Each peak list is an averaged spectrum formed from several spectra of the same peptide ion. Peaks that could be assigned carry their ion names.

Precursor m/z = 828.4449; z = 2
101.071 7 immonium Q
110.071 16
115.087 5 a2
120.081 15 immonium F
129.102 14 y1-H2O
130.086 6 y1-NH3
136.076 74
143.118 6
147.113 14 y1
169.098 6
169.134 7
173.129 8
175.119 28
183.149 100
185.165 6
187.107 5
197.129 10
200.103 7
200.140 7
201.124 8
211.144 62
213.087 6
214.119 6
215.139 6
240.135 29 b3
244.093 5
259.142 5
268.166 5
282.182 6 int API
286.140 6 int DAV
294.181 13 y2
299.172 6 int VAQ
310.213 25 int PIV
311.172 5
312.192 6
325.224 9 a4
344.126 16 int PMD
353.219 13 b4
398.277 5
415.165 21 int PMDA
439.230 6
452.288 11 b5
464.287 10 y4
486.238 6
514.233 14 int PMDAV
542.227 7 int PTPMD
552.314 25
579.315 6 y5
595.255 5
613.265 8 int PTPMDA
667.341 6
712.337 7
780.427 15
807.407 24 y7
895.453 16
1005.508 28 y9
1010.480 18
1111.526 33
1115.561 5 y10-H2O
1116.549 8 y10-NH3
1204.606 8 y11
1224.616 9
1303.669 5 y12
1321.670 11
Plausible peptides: {"AAPIVAQPTPMDAVFK": "99%"}
Theoretical neutral mass: 1654.8753 Da
Matched intensity: 38%
Bond coverage: 9 of 15
Source protein: Glycolate permease GlcA (glcA, Q46839)
Order taken from the database: A1-P3, A6-Q7, P8-T9, P10-M11, A13-V14

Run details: Taxonomy: Escherichia coli. Peptide fragmentation: HCD.